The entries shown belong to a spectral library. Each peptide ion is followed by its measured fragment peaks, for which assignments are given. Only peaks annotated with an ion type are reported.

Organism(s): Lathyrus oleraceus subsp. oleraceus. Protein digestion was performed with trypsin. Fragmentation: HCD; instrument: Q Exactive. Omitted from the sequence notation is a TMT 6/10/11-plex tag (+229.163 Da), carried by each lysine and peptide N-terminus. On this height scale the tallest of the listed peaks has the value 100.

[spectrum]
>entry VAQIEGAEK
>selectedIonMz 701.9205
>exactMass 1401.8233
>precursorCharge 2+
200.103	5 int(AQ)
230.170	100 tag ion
301.244	29 a1
329.238	30 b1
372.281	5 a2
376.275	19 y1
400.275	23 b2
500.340	9 a3
505.318	8 y2
528.335	34 b3
576.356	7 y3
613.423	4 a4
633.376	15 y4
641.418	12 b4
742.462	2 a5
744.406	3 y5-H2O
762.419	10 y5
770.459	8 b5
827.480	6 b6
870.526	2 a7
875.505	6 y6
898.520	4 b7
1003.563	2 y7
1027.564	2 b8
1074.597	7 y8
Match confidence: secure, 99%